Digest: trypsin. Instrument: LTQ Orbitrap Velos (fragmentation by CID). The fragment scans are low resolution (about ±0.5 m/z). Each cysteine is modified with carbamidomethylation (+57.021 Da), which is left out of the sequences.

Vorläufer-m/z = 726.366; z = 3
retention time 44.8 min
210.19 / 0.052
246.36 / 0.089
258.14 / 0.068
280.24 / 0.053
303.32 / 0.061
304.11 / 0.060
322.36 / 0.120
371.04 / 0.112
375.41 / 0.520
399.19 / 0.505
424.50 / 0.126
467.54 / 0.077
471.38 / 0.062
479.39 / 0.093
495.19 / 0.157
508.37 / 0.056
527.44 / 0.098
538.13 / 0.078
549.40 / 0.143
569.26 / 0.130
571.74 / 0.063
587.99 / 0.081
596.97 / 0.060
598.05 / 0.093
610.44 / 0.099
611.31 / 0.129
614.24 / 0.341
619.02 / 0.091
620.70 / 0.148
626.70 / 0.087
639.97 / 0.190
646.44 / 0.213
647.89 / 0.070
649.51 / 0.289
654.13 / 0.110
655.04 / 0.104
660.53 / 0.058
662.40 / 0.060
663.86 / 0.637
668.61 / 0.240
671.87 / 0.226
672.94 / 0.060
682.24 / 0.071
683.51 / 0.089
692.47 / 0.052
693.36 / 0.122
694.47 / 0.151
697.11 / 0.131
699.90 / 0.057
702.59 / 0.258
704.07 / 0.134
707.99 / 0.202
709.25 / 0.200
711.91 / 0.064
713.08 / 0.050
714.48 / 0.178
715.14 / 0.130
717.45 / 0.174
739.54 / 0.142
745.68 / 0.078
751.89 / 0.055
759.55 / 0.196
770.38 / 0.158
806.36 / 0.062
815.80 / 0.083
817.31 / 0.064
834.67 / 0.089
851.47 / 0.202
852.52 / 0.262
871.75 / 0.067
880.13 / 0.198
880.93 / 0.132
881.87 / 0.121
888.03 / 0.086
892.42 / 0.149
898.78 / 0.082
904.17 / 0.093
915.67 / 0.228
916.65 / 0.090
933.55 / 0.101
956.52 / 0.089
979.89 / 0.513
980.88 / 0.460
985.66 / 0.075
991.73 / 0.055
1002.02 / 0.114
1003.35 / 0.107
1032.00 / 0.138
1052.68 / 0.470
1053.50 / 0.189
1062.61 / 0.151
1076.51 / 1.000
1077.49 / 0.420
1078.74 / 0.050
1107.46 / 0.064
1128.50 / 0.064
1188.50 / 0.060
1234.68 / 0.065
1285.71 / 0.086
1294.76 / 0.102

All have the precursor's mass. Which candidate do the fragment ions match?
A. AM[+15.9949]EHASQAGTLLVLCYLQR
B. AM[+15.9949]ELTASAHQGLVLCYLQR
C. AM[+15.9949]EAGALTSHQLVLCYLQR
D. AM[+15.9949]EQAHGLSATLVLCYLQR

The peptide is AM[+15.9949]EAGALTSHQLVLCYLQR (C). Count of matched b and y ions: 13 for A, 9 for B, 17 for C and 15 for D.

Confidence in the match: near certain, 99%
Assigned peaks: {"303.32": "y(2)", "399.19": "y(3)-NH3", "596.97": "y(9)^2+", "614.24": "b(12)^2+", "699.90": "y(11)-H2O^2+", "709.25": "y(11)^2+", "739.54": "y(5)", "759.55": "y(12)^2+", "815.80": "y(13)^2+", "851.47": "y(14)^2+", "852.52": "y(6)", "880.13": "y(15)^2+", "915.67": "y(16)^2+", "933.55": "y(7)-H2O", "979.89": "y(17)^2+", "1002.02": "b(18)^2+"}